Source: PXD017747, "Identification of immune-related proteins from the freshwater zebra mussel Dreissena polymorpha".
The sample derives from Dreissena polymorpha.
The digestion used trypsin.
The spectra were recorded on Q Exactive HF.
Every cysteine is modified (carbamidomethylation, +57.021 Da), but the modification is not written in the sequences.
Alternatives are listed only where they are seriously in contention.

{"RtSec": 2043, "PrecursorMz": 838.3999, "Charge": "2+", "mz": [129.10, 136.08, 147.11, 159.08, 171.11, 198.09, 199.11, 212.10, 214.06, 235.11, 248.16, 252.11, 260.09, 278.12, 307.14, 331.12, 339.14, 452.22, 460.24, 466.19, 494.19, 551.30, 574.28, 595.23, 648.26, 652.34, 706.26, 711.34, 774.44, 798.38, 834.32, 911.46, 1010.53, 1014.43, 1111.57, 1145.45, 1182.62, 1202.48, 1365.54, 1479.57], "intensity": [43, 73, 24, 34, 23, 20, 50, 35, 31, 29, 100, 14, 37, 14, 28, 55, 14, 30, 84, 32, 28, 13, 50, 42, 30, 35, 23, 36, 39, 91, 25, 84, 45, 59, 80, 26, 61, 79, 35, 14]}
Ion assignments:
- y1 +K, 147.11
- y2 +T, 248.16
- y4 +PD, 460.24
- y5 +N, 574.28
- y6 +H, 711.34
- y7 +S, 798.38
- y8 +I, 911.46
- y9 +V, 1010.53
- y10 +T, 1111.57
- y11 +A, 1182.62
- b2 +AS, 159.08
- b4 +GD, 331.12
- b5 +Y, 494.19
- y1-H2O, 129.10
- b3-H2O, 198.09
- b7-H2O, 648.26
- a5, 466.19
- internal NP, 212.10
- internal YA, 235.11
- internal HN, 252.11
- internal SGD, 260.09
- internal SHN, 339.14
- internal ISHN, 452.22
- imm(Y), 136.08
Sequence: ASGDYATVISHNPDTK (prob. 99%)
Molecular formula: C71H110N20O27
Theoretical neutral mass: 1674.7849 Da
Precursor error: +0.2 ppm
Intensity explained: 68%
Cleavages seen: 12 of 15
From protein: Large ribosomal subunit protein uL2 (DPMN_139097, A0A9D4G8E8)
Protein's organism: Dreissena polymorpha
Observed mass: 1674.785 Da
Likely interfering peptide: TPNYGMYQQCQCK, charge 2, m/z 839.35; its peaks: b2 199.11, y2 307.14, y4 595.23, y8 1145.45, y9 1202.48, y10 1365.54, y11 1479.57